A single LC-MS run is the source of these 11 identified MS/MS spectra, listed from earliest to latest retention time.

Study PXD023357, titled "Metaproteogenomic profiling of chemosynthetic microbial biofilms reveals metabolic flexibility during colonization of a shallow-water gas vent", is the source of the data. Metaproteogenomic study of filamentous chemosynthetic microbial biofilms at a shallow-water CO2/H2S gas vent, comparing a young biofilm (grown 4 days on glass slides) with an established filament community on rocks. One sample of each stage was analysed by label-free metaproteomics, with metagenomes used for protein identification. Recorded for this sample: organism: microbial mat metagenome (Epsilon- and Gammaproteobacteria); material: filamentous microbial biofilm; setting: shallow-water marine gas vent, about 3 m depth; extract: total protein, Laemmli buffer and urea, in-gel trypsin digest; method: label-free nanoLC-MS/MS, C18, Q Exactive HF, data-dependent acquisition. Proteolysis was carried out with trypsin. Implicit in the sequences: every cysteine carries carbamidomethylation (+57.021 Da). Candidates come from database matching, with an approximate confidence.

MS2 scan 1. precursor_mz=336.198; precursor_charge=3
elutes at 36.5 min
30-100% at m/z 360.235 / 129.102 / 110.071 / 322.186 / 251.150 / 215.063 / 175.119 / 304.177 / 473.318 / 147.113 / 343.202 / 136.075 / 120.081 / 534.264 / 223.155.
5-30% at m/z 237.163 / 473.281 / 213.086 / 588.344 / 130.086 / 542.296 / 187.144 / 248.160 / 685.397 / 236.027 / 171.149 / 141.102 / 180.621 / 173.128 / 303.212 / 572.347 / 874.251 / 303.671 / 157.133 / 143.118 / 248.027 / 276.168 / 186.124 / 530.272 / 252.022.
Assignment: HLAPDLGKR (prob. 0.99)
Intensity explained: 61%
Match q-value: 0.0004
Peak annotations: {"imm H": 110.071, "y1": 175.119, "y3²⁺": 180.621, "GK internal": 186.124, "PD internal": 213.086, "a2": 223.155, "y4²⁺": 237.163, "b2": 251.150, "y2": 303.212, "b3-H2O": 304.177, "b3": 322.186, "y6²⁺": 343.202, "y3": 360.235, "y4": 473.318, "b5": 534.264, "y5": 588.344, "y6": 685.397}

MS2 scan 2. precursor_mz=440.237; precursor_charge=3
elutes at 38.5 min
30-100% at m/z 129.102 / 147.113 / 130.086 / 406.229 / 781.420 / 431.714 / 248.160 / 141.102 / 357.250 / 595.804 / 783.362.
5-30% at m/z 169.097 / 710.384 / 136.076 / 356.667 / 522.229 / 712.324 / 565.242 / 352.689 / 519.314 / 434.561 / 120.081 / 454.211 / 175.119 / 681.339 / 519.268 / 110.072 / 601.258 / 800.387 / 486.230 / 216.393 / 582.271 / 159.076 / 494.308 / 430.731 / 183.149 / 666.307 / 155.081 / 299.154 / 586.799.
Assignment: KDRVDDALSATK (prob. 0.90)
Intensity explained: 50%
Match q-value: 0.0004
Peak annotations: {"y1-H2O": 129.102, "y1-NH3": 130.086, "y1": 147.113, "y2": 248.160, "b5-NH3²⁺": 299.154, "b6-NH3²⁺": 356.667, "y4": 406.229, "precursor-NH3³⁺": 434.561, "DRVD internal": 486.230, "y5": 519.314, "b11²⁺": 586.799, "y11²⁺": 595.804, "b6-NH3": 712.324, "b7-NH3": 783.362, "b7": 800.387}

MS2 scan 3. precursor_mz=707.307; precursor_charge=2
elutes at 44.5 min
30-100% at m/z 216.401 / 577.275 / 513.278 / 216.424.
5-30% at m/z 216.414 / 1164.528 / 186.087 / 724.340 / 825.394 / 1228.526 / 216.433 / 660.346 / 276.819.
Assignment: GQSSNDTFPTGM(ox)R (prob. 0.90)
Intensity explained: 60%
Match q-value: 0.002
Peak annotations: {"b2": 186.087, "y5-CH4SO": 513.278, "y5": 577.275, "y6-CH4SO": 660.346, "y6": 724.340, "y7": 825.394, "y11-CH4SO": 1164.528, "y11": 1228.526}

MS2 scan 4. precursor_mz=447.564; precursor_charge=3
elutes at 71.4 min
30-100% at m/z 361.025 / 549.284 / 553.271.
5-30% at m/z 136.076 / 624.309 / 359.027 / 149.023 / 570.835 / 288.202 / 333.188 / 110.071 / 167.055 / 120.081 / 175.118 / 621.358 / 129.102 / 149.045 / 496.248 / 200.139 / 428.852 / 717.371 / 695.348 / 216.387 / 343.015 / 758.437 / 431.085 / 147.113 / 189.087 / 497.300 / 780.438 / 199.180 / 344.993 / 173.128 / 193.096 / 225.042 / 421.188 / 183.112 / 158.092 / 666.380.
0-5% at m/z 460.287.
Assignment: KCLFPAAGYGTR (prob. 0.99)
Intensity explained: 36%
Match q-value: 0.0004
Peak annotations: {"imm F": 120.081, "imm Y": 136.076, "y1-NH3": 158.092, "y1": 175.118, "b3-NH3²⁺": 193.096, "y3": 333.188, "CLF internal": 421.188, "y4": 496.248, "b4": 549.284, "y5": 553.271, "y6": 624.309, "y7": 695.348, "b6": 717.371}

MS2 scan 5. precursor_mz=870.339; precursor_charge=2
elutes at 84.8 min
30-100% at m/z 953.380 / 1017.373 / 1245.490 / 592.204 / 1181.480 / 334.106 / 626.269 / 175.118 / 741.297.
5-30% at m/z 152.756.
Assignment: EFAM(ox)DLM(ox)EDYCGAR (prob. 0.90)
Intensity explained: 94%
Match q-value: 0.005
Peak annotations: {"y1": 175.118, "AM(ox)D internal": 334.106, "b5-H2O": 592.204, "y5": 626.269, "y6": 741.297, "y8-CH4SO": 953.380, "y8": 1017.373, "y10-CH4SO": 1181.480, "y10": 1245.490}

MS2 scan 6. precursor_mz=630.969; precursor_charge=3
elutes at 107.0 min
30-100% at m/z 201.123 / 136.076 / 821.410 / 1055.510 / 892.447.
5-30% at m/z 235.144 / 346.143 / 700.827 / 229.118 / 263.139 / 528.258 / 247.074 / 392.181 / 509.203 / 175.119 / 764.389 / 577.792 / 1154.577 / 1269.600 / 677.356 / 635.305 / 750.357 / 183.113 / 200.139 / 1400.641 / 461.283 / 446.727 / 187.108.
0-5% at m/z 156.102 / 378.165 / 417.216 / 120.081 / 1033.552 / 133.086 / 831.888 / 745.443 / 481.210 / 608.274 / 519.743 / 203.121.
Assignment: DIYVMDVYAGSSEASKR (prob. 0.99)
Intensity explained: 92%
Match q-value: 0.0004
Peak annotations: {"imm Y": 136.076, "y1": 175.119, "a2": 201.123, "b2": 229.118, "YV-CO internal": 235.144, "MD internal": 247.074, "YV internal": 263.139, "VMD internal": 346.143, "DVY internal": 378.165, "b3": 392.181, "y9²⁺": 446.727, "y4": 461.283, "YVMD internal": 509.203, "y10-NH3²⁺": 519.743, "y10²⁺": 528.258, "y11²⁺": 577.792, "y12²⁺": 635.305, "y6": 677.356, "y13²⁺": 700.827, "y14²⁺": 750.357, "y7": 764.389, "y8": 821.410, "y15²⁺": 831.888, "y9": 892.447, "y10": 1055.510, "y11": 1154.577, "y12": 1269.600, "y13": 1400.641}

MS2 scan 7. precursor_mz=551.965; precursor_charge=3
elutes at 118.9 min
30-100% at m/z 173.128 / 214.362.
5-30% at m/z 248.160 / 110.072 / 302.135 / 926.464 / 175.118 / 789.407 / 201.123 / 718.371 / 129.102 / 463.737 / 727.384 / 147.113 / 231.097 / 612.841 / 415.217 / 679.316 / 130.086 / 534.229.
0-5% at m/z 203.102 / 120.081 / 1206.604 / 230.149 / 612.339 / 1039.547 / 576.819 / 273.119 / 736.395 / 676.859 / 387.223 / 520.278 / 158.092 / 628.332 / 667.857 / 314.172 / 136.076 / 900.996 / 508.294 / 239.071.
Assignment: SLTEALIHAGANLDTK (prob. 0.99)
Intensity explained: 75%
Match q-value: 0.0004
Peak annotations: {"imm H": 110.072, "y1-H2O": 129.102, "y1-NH3": 130.086, "y1": 147.113, "a2": 173.128, "b2": 201.123, "TE-CO internal": 203.102, "y2-H2O": 230.149, "TE internal": 231.097, "y2": 248.160, "TEA internal": 302.135, "EAL internal": 314.172, "LTEA internal": 415.217, "y9²⁺": 463.737, "y10²⁺": 520.278, "y11²⁺": 576.819, "y12²⁺": 612.339, "y13-H2O²⁺": 667.857, "y13²⁺": 676.859, "y7": 718.371, "y14²⁺": 727.384, "y8": 789.407, "y9": 926.464, "y10": 1039.547}

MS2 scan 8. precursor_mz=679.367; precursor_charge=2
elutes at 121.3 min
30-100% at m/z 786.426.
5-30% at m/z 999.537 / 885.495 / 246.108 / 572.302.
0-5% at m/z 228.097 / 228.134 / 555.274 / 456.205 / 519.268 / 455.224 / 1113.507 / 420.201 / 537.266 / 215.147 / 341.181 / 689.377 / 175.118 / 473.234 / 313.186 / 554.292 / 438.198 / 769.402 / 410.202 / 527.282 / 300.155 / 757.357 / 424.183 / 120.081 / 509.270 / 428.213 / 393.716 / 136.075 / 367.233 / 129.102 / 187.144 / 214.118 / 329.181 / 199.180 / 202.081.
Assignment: SGTLNVPGIVGMGR (prob. 0.99)
Intensity explained: 83%
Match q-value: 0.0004
Peak annotations: {"y1": 175.118, "NV internal": 214.118, "b3-H2O": 228.097, "LN internal": 228.134, "b3": 246.108, "TLN internal": 329.181, "b4-H2O": 341.181, "VPGI internal": 367.233, "y8²⁺": 393.716, "y4": 420.201, "b5-H2O": 455.224, "b5-NH3": 456.205, "b5": 473.234, "y5": 519.268, "b6-H2O": 554.292, "b6-NH3": 555.274, "b6": 572.302, "y7": 689.377, "y8-NH3": 769.402, "y8": 786.426, "y9": 885.495, "y10": 999.537}

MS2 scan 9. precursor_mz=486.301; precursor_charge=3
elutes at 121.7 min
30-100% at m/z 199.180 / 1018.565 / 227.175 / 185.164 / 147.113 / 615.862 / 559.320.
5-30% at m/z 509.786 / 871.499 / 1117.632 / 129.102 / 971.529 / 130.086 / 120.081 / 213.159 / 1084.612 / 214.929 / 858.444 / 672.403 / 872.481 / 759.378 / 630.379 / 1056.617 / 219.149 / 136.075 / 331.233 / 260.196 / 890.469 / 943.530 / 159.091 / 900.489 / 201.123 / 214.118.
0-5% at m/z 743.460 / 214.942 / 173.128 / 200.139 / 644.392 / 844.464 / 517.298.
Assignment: ILIVFGTRPEAIK (prob. 0.99)
Intensity explained: 75%
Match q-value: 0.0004
Peak annotations: {"imm F": 120.081, "y1-H2O": 129.102, "y1-NH3": 130.086, "y1": 147.113, "IV-CO internal": 185.164, "a2": 199.180, "IV internal": 213.159, "b2": 227.175, "y2": 260.196, "y3": 331.233, "y9²⁺": 509.786, "y10²⁺": 559.320, "y11²⁺": 615.862, "y12²⁺": 672.403, "y8": 871.499, "y9": 1018.565, "y10": 1117.632}

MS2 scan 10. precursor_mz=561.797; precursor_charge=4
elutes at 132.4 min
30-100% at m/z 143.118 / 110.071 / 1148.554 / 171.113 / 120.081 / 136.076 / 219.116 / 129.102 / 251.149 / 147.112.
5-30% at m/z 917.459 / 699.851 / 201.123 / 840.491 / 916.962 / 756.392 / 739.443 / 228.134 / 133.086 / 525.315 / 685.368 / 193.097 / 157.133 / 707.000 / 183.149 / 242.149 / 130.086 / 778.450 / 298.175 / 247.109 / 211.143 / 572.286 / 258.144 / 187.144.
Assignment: GLGALGYTLHLPDEEDRFLK (prob. 0.90)
Intensity explained: 74%
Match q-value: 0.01
Peak annotations: {"imm H": 110.071, "imm F": 120.081, "y1-H2O": 129.102, "y1-NH3": 130.086, "imm Y": 136.076, "a2": 143.118, "y1": 147.112, "b2": 171.113, "LP-CO internal": 183.149, "LP internal": 211.143, "b3": 228.134, "LGA internal": 242.149, "LH internal": 251.149, "y11²⁺": 699.851, "y12²⁺": 756.392, "y15²⁺": 916.962, "y15²⁺ iso1": 917.459, "y9": 1148.554}

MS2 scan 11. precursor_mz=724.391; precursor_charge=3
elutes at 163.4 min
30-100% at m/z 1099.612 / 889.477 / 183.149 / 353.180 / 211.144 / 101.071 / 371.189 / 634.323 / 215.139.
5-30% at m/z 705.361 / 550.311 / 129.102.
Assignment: ELQFPIWGTPLALAMIENK (prob. 0.90)
Intensity explained: 100%
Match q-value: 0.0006
Peak annotations: {"imm Q": 101.071, "y1-H2O": 129.102, "PI-CO internal": 183.149, "PI internal": 211.144, "a2": 215.139, "y6²⁺": 353.180, "b3": 371.189, "y10²⁺": 550.311, "y5": 634.323, "y6": 705.361, "y8": 889.477, "y10": 1099.612}